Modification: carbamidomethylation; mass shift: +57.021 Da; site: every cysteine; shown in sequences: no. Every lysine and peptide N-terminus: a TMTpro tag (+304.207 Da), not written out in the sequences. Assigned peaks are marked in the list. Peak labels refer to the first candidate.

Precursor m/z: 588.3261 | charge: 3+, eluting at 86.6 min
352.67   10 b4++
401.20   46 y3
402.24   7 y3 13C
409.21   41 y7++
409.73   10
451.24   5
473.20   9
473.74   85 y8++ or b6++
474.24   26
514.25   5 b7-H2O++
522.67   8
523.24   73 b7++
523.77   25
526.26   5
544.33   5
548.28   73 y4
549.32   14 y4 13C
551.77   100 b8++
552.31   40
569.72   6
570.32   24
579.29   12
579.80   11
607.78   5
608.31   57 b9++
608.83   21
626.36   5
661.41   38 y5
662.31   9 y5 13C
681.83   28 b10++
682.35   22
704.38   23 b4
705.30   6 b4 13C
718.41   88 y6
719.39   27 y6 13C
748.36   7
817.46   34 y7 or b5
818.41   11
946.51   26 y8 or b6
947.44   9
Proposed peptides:
#1 AEQAIEVGIFPER (secure)
PTMs: only the fixed ones
Chemical formula: C73[13C]7H128N18[15N]2O24
Theoretical neutral mass: 1761.9586 Da
Intensity explained: 75%
Backbone bonds with an ion: 6 of 12
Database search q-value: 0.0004
Neutral mass: 1761.956 Da
Order not fixed by the main ion series: A1-A4, I5-E6, P11-R13

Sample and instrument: Source species: Homo sapiens. Conditions of this sample: strain: Ramos; material: cells; extract: streptavidin enrichment of probe-labelled proteins (protein-directed ABPP); method: TMT multiplex, MS3, Orbitrap; multiplexed conditions: DMSO or competitors FWG-1A, FWG-1B, FWG-2A, FWG-2B (50 µM, 3 h) followed by alkyne probes FWG-3A, FWG-3B, FWG-4A, FWG-4B (10 µM, 1 h); fraction: 05. The digest was prepared with trypsin. Peptides were fragmented with CID. The fragment scans are low resolution (about ±0.5 m/z).